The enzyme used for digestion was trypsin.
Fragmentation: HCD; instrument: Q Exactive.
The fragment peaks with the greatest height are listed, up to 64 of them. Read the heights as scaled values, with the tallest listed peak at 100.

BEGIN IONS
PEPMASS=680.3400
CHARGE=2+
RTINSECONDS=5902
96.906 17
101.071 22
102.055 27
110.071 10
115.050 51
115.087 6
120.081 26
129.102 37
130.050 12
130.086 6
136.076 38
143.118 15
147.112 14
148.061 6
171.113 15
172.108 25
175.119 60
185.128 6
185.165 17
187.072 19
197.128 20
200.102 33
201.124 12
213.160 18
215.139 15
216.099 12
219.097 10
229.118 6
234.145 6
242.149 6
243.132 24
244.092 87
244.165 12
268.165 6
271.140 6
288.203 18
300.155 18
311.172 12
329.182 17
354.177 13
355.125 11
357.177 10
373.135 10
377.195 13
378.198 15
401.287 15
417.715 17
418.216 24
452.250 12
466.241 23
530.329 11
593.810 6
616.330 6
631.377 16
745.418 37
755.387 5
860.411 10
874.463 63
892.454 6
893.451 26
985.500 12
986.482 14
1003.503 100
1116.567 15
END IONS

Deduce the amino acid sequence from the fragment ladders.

At charge 2+, a precursor m/z of 680.3400 gives a neutral mass of 1358.665 Da.

y fragments, read from the C-terminus, starting with one water and one proton (19.018):
y1 175.119: +156.101 = R
y2 288.203: +113.084 = L/I
y3 401.287: +113.084 = L/I
y4 530.329: +129.042 = E
y5 631.377: +101.048 = T
y6 745.418: +114.041 = N
y7 874.463: +129.045 = E
y8 1003.503: +129.040 = E
Beyond the last y ion, up to the whole peptide (MH+): 356.17 = a stretch that the mass alone does not identify

b series, read from the N-terminus, beginning at a proton (1.007):
b? 115.050: +114.043 = perhaps N, or G + G
b? 244.092: +129.042 = E
b? 357.177: +113.085 = L/I

These steps get as far as {114.043}ELEENTELLR, leaving the gaps open. L stands for leucine or isoleucine, which have the same mass.

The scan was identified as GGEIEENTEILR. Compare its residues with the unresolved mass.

114.043: GG, 114.043 by calculation
Whole peptide: calculated 1358.668 Da, measured 1358.665.

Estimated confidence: very high, 99%
Fragment matches: Imm-E (102.06) | b2 (115.05) | y1 (175.12) | int GE (187.07) | int EI-CO (215.14) | a3 (216.10) | int EI (243.13) | b3 (244.09) | y2 (288.20) | int GEI (300.16) | a4 (329.18) | int EEN-H2O (355.13) | b4 (357.18) | int EEN (373.14) | y3 (401.29) | y4 (530.33) | y5 (631.38) | y6 (745.42) | y7 (874.46) | y8-H2O (985.50) | y8-NH3 (986.48) | y8 (1003.50)